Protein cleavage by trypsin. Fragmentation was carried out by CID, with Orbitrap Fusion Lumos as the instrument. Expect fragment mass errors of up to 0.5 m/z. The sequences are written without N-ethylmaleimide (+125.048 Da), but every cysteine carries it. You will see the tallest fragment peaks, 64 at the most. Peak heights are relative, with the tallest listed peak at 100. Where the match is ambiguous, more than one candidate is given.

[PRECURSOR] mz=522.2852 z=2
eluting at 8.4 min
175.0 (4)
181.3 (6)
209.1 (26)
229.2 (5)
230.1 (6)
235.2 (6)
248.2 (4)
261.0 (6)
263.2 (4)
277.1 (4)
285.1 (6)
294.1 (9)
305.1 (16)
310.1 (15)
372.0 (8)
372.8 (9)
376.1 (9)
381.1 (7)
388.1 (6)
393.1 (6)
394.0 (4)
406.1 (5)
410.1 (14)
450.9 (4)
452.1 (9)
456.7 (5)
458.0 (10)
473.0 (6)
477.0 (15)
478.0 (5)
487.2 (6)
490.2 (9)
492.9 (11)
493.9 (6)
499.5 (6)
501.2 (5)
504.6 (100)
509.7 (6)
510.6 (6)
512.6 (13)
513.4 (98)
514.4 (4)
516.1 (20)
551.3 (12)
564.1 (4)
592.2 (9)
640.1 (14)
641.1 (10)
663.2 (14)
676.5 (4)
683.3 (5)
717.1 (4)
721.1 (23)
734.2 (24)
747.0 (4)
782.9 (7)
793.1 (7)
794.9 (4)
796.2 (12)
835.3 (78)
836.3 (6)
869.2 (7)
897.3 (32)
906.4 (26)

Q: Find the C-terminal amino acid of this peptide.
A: Lysine, K.

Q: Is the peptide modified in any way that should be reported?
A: None.

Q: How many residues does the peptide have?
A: 10 residues.

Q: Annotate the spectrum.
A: y2 = 310.1, y3 = 381.1, y4 = 452.1, y5 = 551.3, y7 = 721.1, y8 = 835.3, y9 = 906.4, b2 = 209.1, b5 = 492.9, b6 = 592.2, b7 = 663.2, b8 = 734.2, b9 = 897.3, b3-H2O = 305.1, parent-H2O^2 = 513.4, y8 iso1 = 836.3

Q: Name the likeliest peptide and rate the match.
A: HANGIVAAYK
Match probability: 99%
Other contenders: none

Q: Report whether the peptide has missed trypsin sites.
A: It has none.

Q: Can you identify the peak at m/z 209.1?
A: The signal at m/z 209.1 is annotated b2: the first 2 residues (HA), charge 1+.

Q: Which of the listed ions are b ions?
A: b2, b5, b6, b7, b8 and b9.

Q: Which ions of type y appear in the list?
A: y2, y3, y4, y5, y7, y8 and y9.